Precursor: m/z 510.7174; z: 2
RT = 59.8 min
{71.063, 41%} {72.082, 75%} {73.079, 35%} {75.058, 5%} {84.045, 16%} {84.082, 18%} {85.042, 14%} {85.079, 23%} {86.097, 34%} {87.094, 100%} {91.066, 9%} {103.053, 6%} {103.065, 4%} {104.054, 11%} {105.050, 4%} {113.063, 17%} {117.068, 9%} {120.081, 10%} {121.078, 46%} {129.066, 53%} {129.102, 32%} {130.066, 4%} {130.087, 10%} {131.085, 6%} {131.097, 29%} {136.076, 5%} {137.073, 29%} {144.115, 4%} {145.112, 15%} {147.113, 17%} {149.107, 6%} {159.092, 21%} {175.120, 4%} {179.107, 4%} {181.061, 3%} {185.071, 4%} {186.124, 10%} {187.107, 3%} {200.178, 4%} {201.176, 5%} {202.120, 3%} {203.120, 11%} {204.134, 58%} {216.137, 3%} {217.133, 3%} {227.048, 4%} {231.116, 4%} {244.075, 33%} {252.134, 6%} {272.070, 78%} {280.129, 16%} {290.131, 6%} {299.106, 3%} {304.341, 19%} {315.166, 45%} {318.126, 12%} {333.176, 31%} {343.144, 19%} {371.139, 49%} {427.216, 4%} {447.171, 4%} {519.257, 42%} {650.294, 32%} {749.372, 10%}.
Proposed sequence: [-17.0265]-QC[+57.0215]VMWEGK
Estimated probability: 99%
Also possible: none
PTMs: cyclisation to pyroglutamate on the N-terminus and carbamidomethylation on C2
Chemical formula: C44H65N11O13S2
Calculated mass: 1019.4205 Da
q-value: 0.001
Measured neutral mass: 1019.420 Da
Residues whose order the peaks leave open: Q1-C2
Assignments: Imm-V 72.082, a1 84.045, Imm-K-NH3 84.082, Imm-M 104.054, y1-H2O 129.102, y1-NH3 130.087, y1 147.113, Imm-W 159.092, y2-H2O 186.124, y2-NH3 187.107, int VM-CO 203.120, y2 204.134, int VM 231.116, a2 244.075, b2 272.070, int MW-CO 290.131, y3-H2O 315.166, int MW 318.126, y3 333.176, a3 343.144, b3 371.139, int MWE 447.171, y4 519.257, y5 650.294, y6 749.372

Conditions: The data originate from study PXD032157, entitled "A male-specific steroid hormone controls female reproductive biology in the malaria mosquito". Taxonomy: Anopheles gambiae str. PEST. Conditions of this sample: material: female atrium (lower reproductive tract); treatment: mated to unlabelled male; time: 24 hours post-mating; extract: pellet (insoluble fraction). The peptides result from digestion with trypsin. Fragmentation: HCD; instrument: Q Exactive HF.